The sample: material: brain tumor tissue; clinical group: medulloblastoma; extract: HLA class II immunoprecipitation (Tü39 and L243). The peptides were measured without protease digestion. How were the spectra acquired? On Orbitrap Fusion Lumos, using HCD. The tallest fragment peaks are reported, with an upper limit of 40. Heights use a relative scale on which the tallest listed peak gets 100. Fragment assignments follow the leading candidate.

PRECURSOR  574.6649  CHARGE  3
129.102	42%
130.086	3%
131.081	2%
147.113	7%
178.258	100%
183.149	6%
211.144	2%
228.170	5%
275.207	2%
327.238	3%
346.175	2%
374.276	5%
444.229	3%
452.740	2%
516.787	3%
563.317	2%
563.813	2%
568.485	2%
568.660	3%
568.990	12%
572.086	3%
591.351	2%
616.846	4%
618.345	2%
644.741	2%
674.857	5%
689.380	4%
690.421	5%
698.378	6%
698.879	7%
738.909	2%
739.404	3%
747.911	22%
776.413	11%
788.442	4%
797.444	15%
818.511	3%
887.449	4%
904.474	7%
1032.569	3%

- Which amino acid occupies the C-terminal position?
  Lysine [K].

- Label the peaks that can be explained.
  147.113 [y(1) +K] | 275.207 [y(2) +K] | 374.276 [y(3) +V] | 618.345 [y(5) +ED] | 689.380 [y(6) +A] | 776.413 [y(7) +S] | 904.474 [y(8) +Q] | 452.740 [y(8)++] | 1032.569 [y(9) +K] | 516.787 [y(9)++] | 616.846 [y(11)++ +TV] | 698.378 [y(12)++ +Y] | 747.911 [y(13)++ +V] | 797.444 [y(14)++ +V] | 228.170 [b(2) +KV] | 327.238 [b(3) +V] | 591.351 [b(5) +YT] | 690.421 [b(6) +V] | 818.511 [b(7) +K] | 674.857 [b(12)++] | 788.442 [b(14)++ +VK] | 129.102 [y(1)-H2O] | 130.086 [y(1)-NH3] | 887.449 [y(8)-NH3] | 444.229 [y(8)-NH3++] | 738.909 [y(13)-H2O++] | 739.404 [y(13)-NH3++] | 211.144 [b(2)-NH3] | 568.660 [precursor-H2O+++] | 568.990 [precursor-NH3+++] | 698.879 [y(12)++ M+1]

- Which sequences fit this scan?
  * KVVYTVKQSAEDVKK | near certain

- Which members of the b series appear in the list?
  b2, b3, b5, b6, b7, b12 and b14.

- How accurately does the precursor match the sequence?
  With a calculated m/z of 574.6647, the error comes to +0.3 ppm.

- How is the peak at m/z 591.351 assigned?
  It is b(5) at m/z 591.351: the first 5 residues (KVVYT), charge 1+.